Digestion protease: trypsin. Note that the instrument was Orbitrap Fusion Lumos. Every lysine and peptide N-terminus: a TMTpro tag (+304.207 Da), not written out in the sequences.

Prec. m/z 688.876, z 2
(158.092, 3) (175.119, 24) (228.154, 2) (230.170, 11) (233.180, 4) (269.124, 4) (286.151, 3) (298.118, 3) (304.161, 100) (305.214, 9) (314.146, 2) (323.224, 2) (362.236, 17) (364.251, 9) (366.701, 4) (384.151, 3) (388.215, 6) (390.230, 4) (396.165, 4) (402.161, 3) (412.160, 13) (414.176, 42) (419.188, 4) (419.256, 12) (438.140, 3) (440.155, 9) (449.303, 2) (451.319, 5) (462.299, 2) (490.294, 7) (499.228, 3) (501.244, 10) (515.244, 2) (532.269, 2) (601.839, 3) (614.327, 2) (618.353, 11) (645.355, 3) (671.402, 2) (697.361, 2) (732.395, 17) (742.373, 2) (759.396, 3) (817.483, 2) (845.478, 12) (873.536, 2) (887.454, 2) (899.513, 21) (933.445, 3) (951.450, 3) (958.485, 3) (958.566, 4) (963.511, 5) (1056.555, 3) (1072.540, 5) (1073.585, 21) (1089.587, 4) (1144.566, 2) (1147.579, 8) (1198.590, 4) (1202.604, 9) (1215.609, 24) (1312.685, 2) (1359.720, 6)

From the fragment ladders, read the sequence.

From precursor m/z 688.876 and charge 2+, the neutral mass comes to 1375.737 Da.

y series (read from the C-terminus; start 19.018, water plus a proton):
y1 175.119: +156.101 = R
y2 304.161: +129.042 = E
y3 419.188: +115.027 = tentatively D
y4 532.269: +113.081 = L/I
y5 645.355: +113.086 = L/I
y6 759.396: +114.041 = N
y7 887.454: +128.058 = Q
y8 958.485: +71.031 = A
MH+ minus the last y ion: 418.26 = N with the terminal +304.21

The b series is read from the N-terminus and starts from a proton (1.007):
b1 419.256: +418.249 = N with the terminal +304.21
b2 490.294: +71.038 = A
b3 618.353: +128.059 = Q
b4 732.395: +114.042 = N
b5 845.478: +113.083 = L/I
b6 958.566: +113.088 = L/I
b7 1073.585: +115.019 = tentatively D
Between the last b ion and the whole peptide (MH+ - H2O): 285.15 = a gap (could be E + R, or V + W, in either order)

That gives NAQNLL<115.019>ER; these steps do not settle the rest. I and L are not distinguished.

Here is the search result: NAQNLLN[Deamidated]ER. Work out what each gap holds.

115.019 = N[Deamidated] (calculated 115.027)
Total: 1375.738 Da calculated, 1375.737 Da from the precursor.

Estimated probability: 0.99
Fragment ions:
y1-NH3 158.092
y1 175.119
y2-H2O 286.151
y2 304.161
cleaved tag 305.214
int. AQN 314.146
y3-NH3 402.161
y3 419.188
b1 419.256
a2 462.299
b2 490.294
y4-NH3 515.244
y4 532.269
b3 618.353
y5 645.355
b4 732.395
y6-NH3 742.373
y6 759.396
a5 817.483
b5 845.478
y7 887.454
y8 958.485
b6 958.566
b7-NH3 1056.555
b7 1073.585